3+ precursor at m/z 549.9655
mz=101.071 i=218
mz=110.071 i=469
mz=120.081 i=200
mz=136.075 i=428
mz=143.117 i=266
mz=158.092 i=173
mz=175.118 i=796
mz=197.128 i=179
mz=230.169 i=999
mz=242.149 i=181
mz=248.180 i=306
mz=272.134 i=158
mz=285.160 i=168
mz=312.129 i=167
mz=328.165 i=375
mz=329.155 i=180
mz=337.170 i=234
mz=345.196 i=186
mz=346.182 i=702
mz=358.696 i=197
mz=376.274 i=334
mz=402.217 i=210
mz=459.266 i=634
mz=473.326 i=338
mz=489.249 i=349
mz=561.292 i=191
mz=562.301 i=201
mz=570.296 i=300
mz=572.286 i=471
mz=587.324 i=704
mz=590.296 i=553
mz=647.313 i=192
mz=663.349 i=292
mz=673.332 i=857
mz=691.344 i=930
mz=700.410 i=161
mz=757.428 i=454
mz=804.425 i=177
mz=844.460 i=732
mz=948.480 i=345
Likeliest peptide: [+229.1629]-DGSTTLSGIQLGNR [very high]
Calculated mass: 1646.8791 Da; Precursor mass error: -2.7 ppm; Share of listed intensity explained: 73%; Precursor neutral mass: 1646.875 Da
What each peak is: imm. Q at 101.071, y1-NH3 at 158.092, y1 at 175.118, tag ion at 230.169, int. IQ at 242.149, y2-NH3 at 272.134, y3-NH3 at 329.155, b1 at 345.196, y3 at 346.182, b2 at 402.217, y4 at 459.266, b3 at 489.249, a4 at 562.301, y5-NH3 at 570.296, b4-H2O at 572.286, y5 at 587.324, b4 at 590.296, a5 at 663.349, b5-H2O at 673.332, b5 at 691.344, y6 at 700.410, y7 at 757.428, b6 at 804.425, y8 at 844.460, b8 at 948.480

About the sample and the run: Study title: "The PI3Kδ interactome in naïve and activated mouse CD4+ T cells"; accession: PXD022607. Species: Mus musculus. Sample details: material: CD4+ T cell blasts; extract: streptavidin affinity purification; mixed: p110δ-AviTag vs control pull-down, unstimulated vs TCR-stimulated. The digest was prepared with trypsin. Spectra from Q Exactive Plus, fragmentation method HCD.